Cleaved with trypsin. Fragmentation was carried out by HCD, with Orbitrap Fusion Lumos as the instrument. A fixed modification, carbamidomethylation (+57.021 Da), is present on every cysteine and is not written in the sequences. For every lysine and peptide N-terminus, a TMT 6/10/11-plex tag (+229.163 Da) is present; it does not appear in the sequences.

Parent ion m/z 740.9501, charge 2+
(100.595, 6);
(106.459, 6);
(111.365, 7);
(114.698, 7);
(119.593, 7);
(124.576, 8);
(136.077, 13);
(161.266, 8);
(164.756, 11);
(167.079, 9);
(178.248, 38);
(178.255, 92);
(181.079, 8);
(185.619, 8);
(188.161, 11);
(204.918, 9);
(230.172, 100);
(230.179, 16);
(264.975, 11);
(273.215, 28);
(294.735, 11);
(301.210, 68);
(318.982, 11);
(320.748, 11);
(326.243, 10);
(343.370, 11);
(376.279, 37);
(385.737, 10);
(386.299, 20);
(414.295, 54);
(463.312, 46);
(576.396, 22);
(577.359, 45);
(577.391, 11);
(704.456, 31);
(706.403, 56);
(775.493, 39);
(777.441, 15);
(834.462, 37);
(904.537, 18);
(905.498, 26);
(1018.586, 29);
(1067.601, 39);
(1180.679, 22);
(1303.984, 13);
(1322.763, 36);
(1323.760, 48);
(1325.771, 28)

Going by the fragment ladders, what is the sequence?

The precursor at m/z 740.9501 with charge 2+ has a neutral mass of 1479.886 Da.

y ladder, starting at 19.018 for water plus a proton, read from the C-terminus:
y1 376.279: +357.261 = K(+229.16)
y2 463.312: +87.033 = S
y3 576.396: +113.084 = L/I
y? 704.456: +128.060 = a gap consistent with Q, or A + G
y? 775.493: +71.037 = A
y? 904.537: +129.044 = E
y? 1067.601: +163.064 = Y
y? 1180.679: +113.078 = L/I
Subtract the last y ion from the whole peptide (MH+): 300.21 = A with the terminal +229.16

b ladder, starting at 1.007 for a proton, read from the N-terminus:
b1 301.210: +300.203 = A with the terminal +229.16
b2 414.295: +113.085 = L/I
b3 577.359: +163.064 = Y
b4 706.403: +129.044 = E
b5 777.441: +71.038 = A
b6 834.462: +57.021 = G
b7 905.498: +71.036 = A
b8 1018.586: +113.088 = L/I
Subtract the last b ion from the whole peptide (MH+, less water): 444.30 = a gap consistent with K(+229.16) + S

Matched peptide: ALYEAGAISK. Calculated mass: 1479.870 Da. The mass differences alone cannot distinguish L from I.

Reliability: confident
Fragment matches:
376.279 → y1
463.312 → y2
576.396 → y3
704.456 → y5
775.493 → y6
904.537 → y7
1067.601 → y8
1180.679 → y9
301.210 → b1
414.295 → b2
577.359 → b3
706.403 → b4
777.441 → b5
834.462 → b6
905.498 → b7
1018.586 → b8
273.215 → a1
386.299 → a2
136.077 → imm(Y)
230.172 → cleaved tag